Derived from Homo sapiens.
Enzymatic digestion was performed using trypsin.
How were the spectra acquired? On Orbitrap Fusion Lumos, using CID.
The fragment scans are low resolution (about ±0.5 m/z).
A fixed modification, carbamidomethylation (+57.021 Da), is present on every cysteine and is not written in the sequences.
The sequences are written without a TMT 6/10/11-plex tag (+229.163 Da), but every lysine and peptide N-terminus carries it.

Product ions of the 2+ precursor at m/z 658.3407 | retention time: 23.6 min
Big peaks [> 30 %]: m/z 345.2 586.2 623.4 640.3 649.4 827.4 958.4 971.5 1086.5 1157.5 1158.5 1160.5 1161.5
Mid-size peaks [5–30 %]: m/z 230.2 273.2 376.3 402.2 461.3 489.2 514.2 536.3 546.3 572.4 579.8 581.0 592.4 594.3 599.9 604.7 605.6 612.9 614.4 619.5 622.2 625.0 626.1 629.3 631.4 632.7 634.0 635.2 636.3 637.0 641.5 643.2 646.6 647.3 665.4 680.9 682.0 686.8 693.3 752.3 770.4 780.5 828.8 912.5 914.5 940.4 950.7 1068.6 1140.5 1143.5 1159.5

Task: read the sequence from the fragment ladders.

At charge 2+, a precursor m/z of 658.3407 gives a neutral mass of 1314.667 Da.

From the C-terminus, the y series, with water plus one proton (19.018) as its origin:
y1 376.3: +357.3 = K(+229.16)
y2 536.3: +160.0 = C(+57.02)
y3 623.4: +87.1 = S
y4 770.4: +147.0 = F
y5 827.4: +57.0 = G
y6 914.5: +87.1 = S
y7 971.5: +57.0 = G
Delta mass, final y ion to intact peptide (MH+): 344.2 = D with the terminal +229.16

b ions read from the N-terminal end; the starting point is a proton (1.007):
b1 345.2: +344.2 = D with the terminal +229.16
b2 402.2: +57.0 = G
b3 489.2: +87.0 = S
b4 546.3: +57.1 = G
b5 693.3: +147.0 = F
b6 780.5: +87.2 = S
b7 940.4: +159.9 = C(+57.02)
Delta (MH+ - H2O - last b): 357.3 = K(+229.16)

The spectrum is assigned to DGSGFSCK, calculated mass 1314.664 Da.

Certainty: 99%
Matched peaks: 345.2 b1, 376.3 y1, 402.2 b2, 461.3 a3, 489.2 b3, 536.3 y2, 546.3 b4, 623.4 y3, 649.4 prec-H2O++, 665.4 a5, 693.3 b5, 770.4 y4, 780.5 b6, 827.4 y5, 912.5 a7, 914.5 y6, 940.4 b7, 971.5 y7